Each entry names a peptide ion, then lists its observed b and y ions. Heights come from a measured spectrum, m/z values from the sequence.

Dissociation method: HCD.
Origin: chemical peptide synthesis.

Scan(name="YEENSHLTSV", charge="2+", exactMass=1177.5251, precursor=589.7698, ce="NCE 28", data=[(118.086, 15, "y1"), (205.118, 61, "y2"), (293.113, 100, "b2"), (306.166, 9, "y3"), (380.648, 5, "b6(2+)"), (419.250, 2, "y4"), (422.156, 11, "b3"), (437.190, 5, "b7(2+)"), (443.717, 1, "y8(2+)"), (487.714, 11, "b8(2+)"), (508.238, 4, "y9(2+)"), (531.230, 7, "b9(2+)"), (536.199, 2, "b4"), (556.309, 12, "y5"), (623.231, 1, "b5"), (643.341, 12, "y6"), (757.384, 24, "y7"), (760.290, 16, "b6"), (873.374, 21, "b7"), (886.427, 99, "y8"), (974.421, 31, "b8"), (1015.469, 42, "y9"), (1061.453, 9, "b9")])

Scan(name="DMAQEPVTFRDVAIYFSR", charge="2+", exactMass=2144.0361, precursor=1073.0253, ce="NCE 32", data=[(175.119, 18, "y1"), (247.075, 7, "b2"), (318.112, 7, "b3"), (446.170, 4, "b4"), (572.283, 5, "y4"), (575.213, 5, "b5"), (756.404, 4, "y6"), (785.922, 60, "y13(2+)"), (850.444, 6, "y14(2+)"), (855.472, 15, "y7"), (949.992, 4, "y16(2+)"), (970.499, 6, "y8"), (1015.512, 100, "y17(2+)"), (1290.578, 15, "b11"), (1573.768, 7, "b14"), (1736.831, 6, "b15"), (1970.932, 4, "b17")])

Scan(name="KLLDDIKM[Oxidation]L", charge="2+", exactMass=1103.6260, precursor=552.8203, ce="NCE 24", data=[(132.102, 2, "y1"), (242.186, 17, "b2"), (279.137, 56, "y2"), (355.270, 11, "b3"), (407.232, 20, "y3"), (470.297, 22, "b4"), (487.273, 40, "b8(2+)"), (488.773, 2, "y8(2+)"), (520.316, 28, "y4"), (585.324, 36, "b5"), (635.343, 21, "y5"), (698.408, 31, "b6"), (750.370, 23, "y6"), (826.503, 100, "b7"), (863.454, 57, "y7"), (976.538, 41, "y8")])

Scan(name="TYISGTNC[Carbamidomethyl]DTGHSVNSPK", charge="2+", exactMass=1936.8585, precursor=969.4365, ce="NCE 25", data=[(244.166, 8, "y2"), (265.118, 45, "b2"), (331.198, 9, "y3"), (378.202, 7, "b3"), (445.241, 9, "y4"), (631.341, 22, "y6"), (737.323, 29, "y14(2+)"), (780.839, 100, "y15(2+)"), (837.381, 74, "y16(2+)"), (926.469, 21, "y9"), (1201.527, 18, "y11"), (1315.570, 27, "y12"), (1416.617, 9, "y13"), (1473.639, 10, "y14"), (1560.671, 42, "y15"), (1694.708, 9, "b16")])

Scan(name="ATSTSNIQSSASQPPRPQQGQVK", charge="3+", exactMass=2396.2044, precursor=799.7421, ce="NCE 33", data=[(147.113, 24, "y1"), (173.092, 25, "b2"), (246.181, 18, "y2"), (260.124, 4, "b3"), (431.261, 9, "y4"), (559.320, 9, "y5"), (567.823, 51, "y10(2+)"), (675.368, 24, "y12(2+)"), (710.886, 21, "y13(2+)"), (754.402, 39, "y14(2+)"), (784.431, 14, "y7"), (797.918, 87, "y15(2+)"), (861.948, 84, "y16(2+)"), (918.490, 29, "y17(2+)"), (975.511, 16, "y18(2+)"), (1019.027, 15, "y19(2+)"), (1037.585, 16, "y9"), (1069.551, 10, "y20(2+)"), (1113.067, 9, "y21(2+)"), (1134.638, 100, "y10"), (1349.728, 16, "y12"), (1420.766, 9, "y13"), (1594.830, 9, "y15")])

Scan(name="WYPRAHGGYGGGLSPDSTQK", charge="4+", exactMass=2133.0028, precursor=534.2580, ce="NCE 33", data=[(147.113, 11, "y1"), (275.171, 4, "y2"), (338.169, 64, "y6(2+)"), (350.150, 9, "b2"), (376.219, 4, "y3"), (381.685, 18, "y7(2+)"), (434.714, 2, "b7(2+)"), (463.251, 18, "y4"), (487.234, 3, "b14(3+)"), (544.757, 5, "b9(2+)"), (573.267, 7, "b10(2+)"), (578.278, 27, "y5"), (601.778, 16, "b11(2+)"), (603.304, 3, "b4"), (605.291, 3, "y12(2+)"), (630.289, 100, "b12(2+)"), (662.312, 2, "y14(2+)"), (674.341, 4, "b5"), (675.331, 69, "y6"), (686.831, 17, "b13(2+)"), (730.347, 6, "b14(2+)"), (730.842, 5, "y15(2+)"), (762.363, 14, "y7"), (811.400, 6, "b6"), (1088.506, 2, "b9"), (1259.570, 3, "b12")])

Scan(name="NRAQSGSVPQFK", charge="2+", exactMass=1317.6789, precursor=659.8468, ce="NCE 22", data=[(147.113, 9, "y1"), (271.151, 3, "b2"), (294.181, 25, "y2"), (513.260, 8, "b10(2+)"), (519.293, 72, "y4"), (586.794, 14, "b11(2+)"), (800.401, 100, "b8"), (1025.512, 26, "b10"), (1172.581, 12, "b11")])

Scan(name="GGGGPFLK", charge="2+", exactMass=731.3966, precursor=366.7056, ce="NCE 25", data=[(115.050, 46, "b2"), (147.113, 44, "y1"), (172.072, 13, "b3"), (229.093, 11, "b4"), (252.663, 41, "y4(2+)"), (260.197, 51, "y2"), (281.173, 26, "y5(2+)"), (309.684, 13, "y6(2+)"), (338.195, 16, "y7(2+)"), (407.265, 9, "y3"), (473.214, 8, "b6"), (504.318, 39, "y4"), (561.340, 37, "y5"), (618.361, 100, "y6"), (675.382, 8, "y7")])

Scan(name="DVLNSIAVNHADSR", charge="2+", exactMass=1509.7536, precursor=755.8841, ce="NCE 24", data=[(175.119, 3, "y1"), (215.103, 32, "b2"), (262.151, 78, "y2"), (328.187, 18, "b3"), (377.178, 9, "y3"), (435.215, 3, "y8(2+)"), (442.230, 13, "b4"), (448.215, 13, "y4"), (491.757, 4, "y9(2+)"), (529.262, 24, "b5"), (535.273, 10, "y10(2+)"), (585.274, 16, "y5"), (592.294, 42, "y11(2+)"), (642.346, 9, "b6"), (648.836, 66, "y12(2+)"), (698.371, 13, "y13(2+)"), (699.317, 54, "y6"), (713.383, 10, "b7"), (798.385, 42, "y7"), (812.451, 6, "b8"), (869.422, 100, "y8"), (926.494, 1, "b9"), (982.506, 27, "y9"), (1063.553, 6, "b10"), (1069.538, 29, "y10"), (1134.590, 4, "b11"), (1183.581, 27, "y11"), (1249.617, 38, "b12"), (1296.666, 5, "y12"), (1336.649, 1, "b13")])

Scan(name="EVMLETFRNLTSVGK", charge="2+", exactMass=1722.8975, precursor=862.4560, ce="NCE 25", data=[(147.113, 22, "y1"), (204.134, 100, "y2"), (229.118, 24, "b2"), (303.203, 18, "y3"), (360.159, 28, "b3"), (390.235, 40, "y4"), (473.243, 11, "b4"), (491.282, 28, "y5"), (561.817, 6, "y10(2+)"), (602.285, 8, "b5"), (604.366, 7, "y6"), (617.318, 11, "b10(2+)"), (626.338, 9, "y11(2+)"), (667.842, 9, "b11(2+)"), (682.880, 16, "y12(2+)"), (711.358, 5, "b12(2+)"), (718.409, 7, "y7"), (748.401, 45, "y13(2+)"), (789.403, 4, "b14(2+)"), (797.935, 19, "y14(2+)"), (874.510, 8, "y8"), (1006.503, 8, "b8"), (1021.579, 12, "y9"), (1120.546, 7, "b9"), (1122.627, 22, "y10"), (1233.630, 19, "b10"), (1251.669, 27, "y11"), (1334.677, 21, "b11"), (1364.753, 11, "y12"), (1421.709, 17, "b12"), (1495.794, 6, "y13"), (1520.778, 52, "b13"), (1577.799, 18, "b14")])

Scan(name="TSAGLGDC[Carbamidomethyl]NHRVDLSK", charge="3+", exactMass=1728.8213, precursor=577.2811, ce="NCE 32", data=[(147.113, 12, "y1"), (189.087, 26, "b2"), (234.145, 9, "y2"), (317.146, 6, "b4"), (347.229, 13, "y3"), (430.230, 2, "b5"), (462.256, 3, "y4"), (564.783, 14, "y9(2+)"), (622.296, 11, "y10(2+)"), (650.807, 65, "y11(2+)"), (707.349, 28, "y12(2+)"), (735.860, 85, "y13(2+)"), (771.378, 100, "y14(2+)"), (814.894, 24, "y15(2+)")])

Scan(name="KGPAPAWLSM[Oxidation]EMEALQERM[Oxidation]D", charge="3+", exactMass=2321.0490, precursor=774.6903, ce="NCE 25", data=[(134.045, 14, "y1"), (281.080, 38, "y2"), (354.214, 57, "b4"), (437.181, 36, "y3"), (522.303, 31, "b6"), (566.224, 60, "y4"), (592.792, 98, "b11(2+)"), (694.282, 80, "y5"), (708.383, 71, "b7"), (722.834, 73, "b13(2+)"), (758.352, 100, "b14(2+)"), (807.367, 50, "y6"), (821.467, 84, "b8"), (878.404, 54, "y7"), (1007.446, 40, "y8"), (1021.495, 33, "b18(2+)"), (1055.534, 33, "b10")])

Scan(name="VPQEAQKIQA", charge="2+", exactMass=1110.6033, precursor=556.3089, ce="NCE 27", data=[(197.128, 6, "b2"), (218.114, 11, "y2"), (325.187, 3, "b3"), (331.198, 2, "y3"), (391.214, 1, "b7(2+)"), (447.756, 2, "b8(2+)"), (454.230, 4, "b4"), (458.248, 4, "y8(2+)"), (459.293, 4, "y4"), (506.775, 100, "y9(2+)"), (511.785, 10, "b9(2+)"), (525.267, 3, "b5"), (587.351, 4, "y5"), (653.325, 6, "b6"), (658.388, 7, "y6"), (781.420, 5, "b7"), (787.431, 10, "y7"), (894.504, 11, "b8"), (915.489, 10, "y8"), (1012.542, 3, "y9")])